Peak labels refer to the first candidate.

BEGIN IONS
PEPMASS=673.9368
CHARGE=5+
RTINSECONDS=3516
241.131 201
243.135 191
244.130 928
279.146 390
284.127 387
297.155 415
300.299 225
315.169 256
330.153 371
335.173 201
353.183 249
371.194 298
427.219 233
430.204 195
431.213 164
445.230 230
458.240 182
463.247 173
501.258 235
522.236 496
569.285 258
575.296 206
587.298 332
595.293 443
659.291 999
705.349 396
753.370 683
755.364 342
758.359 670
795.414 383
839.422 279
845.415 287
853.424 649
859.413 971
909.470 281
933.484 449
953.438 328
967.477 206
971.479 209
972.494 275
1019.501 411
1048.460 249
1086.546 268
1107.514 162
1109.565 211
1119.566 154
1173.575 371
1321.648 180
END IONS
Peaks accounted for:
522.236	y4
659.291	y5
330.153	y5^2+
758.359	y6
859.413	y7
430.204	y7^2+
972.494	y8
1086.546	y9
1173.575	y10
587.298	y10^2+
971.479	y25^3+
569.285	b5
853.424	b15^2+
458.240	y4-64
795.414	y7-64
284.127	internal PDA
297.155	internal SNI-18
315.169	internal SNI
Best match: IDKPDAASEDELRQHLNLFSNITVHNNM[Oxidation]K, probability 90%
Modified residues: oxidation on M28
Elemental formula: C143H229N43O49S
Theoretical neutral mass: 3364.6470 Da
Intensity explained: 46%
Bond coverage: 10 of 28
From protein: Small GTP-binding protein sar1 (PF3D7_0416800, Q8I1S0)
Protein's organism: Plasmodium falciparum
Observed mass: 3364.648 Da
Order not fixed by the main ion series: I1-P4, A6-H15, L16-F19, N26-K29

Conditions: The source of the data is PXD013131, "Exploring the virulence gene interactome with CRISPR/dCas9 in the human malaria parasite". Sample source (organism): Plasmodium falciparum 3D7. Sample details: strain: 3D7. Proteolytic enzyme: trypsin. Fragmentation: HCD; instrument: Q Exactive HF-X.